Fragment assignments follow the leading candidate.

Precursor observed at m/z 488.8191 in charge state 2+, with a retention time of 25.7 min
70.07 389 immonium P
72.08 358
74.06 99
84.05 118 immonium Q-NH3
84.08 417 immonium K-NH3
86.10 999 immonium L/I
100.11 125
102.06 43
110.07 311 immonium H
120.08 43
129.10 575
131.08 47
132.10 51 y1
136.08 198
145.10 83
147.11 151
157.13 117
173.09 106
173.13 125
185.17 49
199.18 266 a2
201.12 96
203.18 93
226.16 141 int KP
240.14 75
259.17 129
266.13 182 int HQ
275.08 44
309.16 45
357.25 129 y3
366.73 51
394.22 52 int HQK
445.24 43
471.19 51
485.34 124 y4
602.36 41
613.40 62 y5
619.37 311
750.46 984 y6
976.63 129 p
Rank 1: IIHQKPKL
Certainty: 99%
Modified residues: none | Calculated mass: 975.6229 Da | Error: +0.7 ppm | Share of listed intensity explained: 58% | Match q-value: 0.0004 | Protein match: GPI-anchor transamidase (PIGK, Q92643) | Species: Homo sapiens | Measured neutral mass: 975.624 Da | Order not shown by the fragments: P6-K7

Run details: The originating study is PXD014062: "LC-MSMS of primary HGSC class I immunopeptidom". The analysed material came from Homo sapiens. The sample: material: ovarian tumor tissue; clinical group: high-grade serous ovarian carcinoma; extract: MHC class I immunoprecipitated peptides (W6/32). Protease treatment was omitted before the peptides were measured. The measurements were made on Q Exactive HF.